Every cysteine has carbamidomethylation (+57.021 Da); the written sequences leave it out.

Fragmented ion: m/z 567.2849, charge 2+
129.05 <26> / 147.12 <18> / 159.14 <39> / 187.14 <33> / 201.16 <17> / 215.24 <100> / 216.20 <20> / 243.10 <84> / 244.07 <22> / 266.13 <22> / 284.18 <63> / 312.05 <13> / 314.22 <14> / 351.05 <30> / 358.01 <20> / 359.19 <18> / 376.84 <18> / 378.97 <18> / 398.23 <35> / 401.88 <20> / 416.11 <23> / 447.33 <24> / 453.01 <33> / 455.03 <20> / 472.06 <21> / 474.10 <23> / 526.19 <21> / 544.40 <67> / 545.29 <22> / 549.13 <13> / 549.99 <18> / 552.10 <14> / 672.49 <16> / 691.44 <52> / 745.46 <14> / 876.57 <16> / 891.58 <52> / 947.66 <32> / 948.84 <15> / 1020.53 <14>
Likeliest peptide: LEAEFPYHK - 99%
Calculated monoisotopic mass: 1132.5553 Da
Precursor error: -0.1 ppm
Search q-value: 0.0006
Protein: Late sexual development protein (FOXG_13854, A0A0J9VWV5)
Protein positions: 310-318
Protein's organism: Fusarium oxysporum
Neutral mass: 1132.555 Da
Residues the ladder does not order: none
Interpreted peaks:
129.05 <26> <y1-H2O> / 147.12 <18> <y1> / 159.14 <39> <unknown> / 187.14 <33> <unknown> / 201.16 <17> <unknown> / 215.24 <100> <a2> / 216.20 <20> <unknown> / 243.10 <84> <b2> / 244.07 <22> <unknown> / 266.13 <22> <y2-H2O> / 284.18 <63> <y2> / 312.05 <13> <unknown> / 314.22 <14> <b3> / 351.05 <30> <unknown> / 358.01 <20> <unknown> / 359.19 <18> <unknown> / 376.84 <18> <unknown> / 378.97 <18> <unknown> / 398.23 <35> <unknown> / 401.88 <20> <y6-H2O^2+> / 416.11 <23> <unknown> / 447.33 <24> <y3> / 453.01 <33> <unknown> / 455.03 <20> <unknown> / 472.06 <21> <unknown> / 474.10 <23> <unknown> / 526.19 <21> <unknown> / 544.40 <67> <y4> / 545.29 <22> <y4 M+1> / 549.13 <13> <unknown> / 549.99 <18> <unknown> / 552.10 <14> <unknown> / 672.49 <16> <unknown> / 691.44 <52> <y5> / 745.46 <14> <unknown> / 876.57 <16> <unknown> / 891.58 <52> <y7> / 947.66 <32> <unknown> / 948.84 <15> <unknown> / 1020.53 <14> <y8>

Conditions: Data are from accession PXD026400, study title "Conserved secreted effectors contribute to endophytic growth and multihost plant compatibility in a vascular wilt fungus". Sample origin: Fusarium oxysporum f. sp. lycopersici 4287. Conditions of this sample: strain: 4287; extract: secreted proteins, 3 kDa cutoff concentrate, in-gel trypsin digest. Proteolysis was carried out with trypsin. The peptides were measured on LTQ Orbitrap Elite. Fragment tolerance: 0.5 m/z.